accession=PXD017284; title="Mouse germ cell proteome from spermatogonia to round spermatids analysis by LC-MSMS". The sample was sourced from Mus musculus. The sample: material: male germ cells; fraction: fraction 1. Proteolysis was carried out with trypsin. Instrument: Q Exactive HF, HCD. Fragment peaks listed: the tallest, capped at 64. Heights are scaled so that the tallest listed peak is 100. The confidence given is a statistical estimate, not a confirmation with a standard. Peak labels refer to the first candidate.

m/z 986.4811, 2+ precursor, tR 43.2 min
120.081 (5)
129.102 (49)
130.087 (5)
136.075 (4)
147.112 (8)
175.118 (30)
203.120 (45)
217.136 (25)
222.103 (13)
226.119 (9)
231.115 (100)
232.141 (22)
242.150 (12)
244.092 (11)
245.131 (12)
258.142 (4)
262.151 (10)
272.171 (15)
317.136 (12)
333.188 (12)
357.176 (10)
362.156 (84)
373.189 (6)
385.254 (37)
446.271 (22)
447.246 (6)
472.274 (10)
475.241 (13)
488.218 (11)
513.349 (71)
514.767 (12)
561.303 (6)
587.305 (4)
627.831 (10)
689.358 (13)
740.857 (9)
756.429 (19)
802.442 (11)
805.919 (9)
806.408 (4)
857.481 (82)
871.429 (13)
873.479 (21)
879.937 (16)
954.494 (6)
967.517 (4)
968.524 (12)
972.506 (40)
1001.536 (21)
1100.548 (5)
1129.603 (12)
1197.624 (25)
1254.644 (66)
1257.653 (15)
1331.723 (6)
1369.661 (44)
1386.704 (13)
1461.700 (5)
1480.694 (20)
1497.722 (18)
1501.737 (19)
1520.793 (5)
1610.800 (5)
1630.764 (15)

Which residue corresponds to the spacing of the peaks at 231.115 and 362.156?
For a gap of 131.041, the match is methionine (M), with residue mass 131.040.

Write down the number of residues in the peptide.
It has 18 residues.

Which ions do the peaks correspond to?
y(1)	175.118
a(2)	203.120
int. MI-CO	217.136
int. PQ	226.119
b(2)	231.115
int. IQ	242.150
int. QD	244.092
int. MI	245.131
int. IQD	357.176
b(3)	362.156
int. MIQ	373.189
y(3)	385.254
a(4)	447.246
b(4)	475.241
int. MIQD	488.218
y(4)	513.349
y(12)^2	627.831
y(14)-NH3^2	740.857
y(7)	756.429
y(15)^2	805.919
y(8)	857.481
y(16)^2	871.429
y(9)-H2O	954.494
y(9)	972.506
y(11)	1197.624
y(12)	1254.644
y(13)	1369.661
y(14)-NH3	1480.694
y(14)	1497.722
y(15)	1610.800

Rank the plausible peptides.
{"MVMIQDGPQN[+0.9840]TGADKPLR": "confident, 99%"}

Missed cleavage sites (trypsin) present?
The peptide contains none.

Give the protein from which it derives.
Far upstream element-binding protein 1 (Fubp1, Q91WJ8), residues 215 to 232.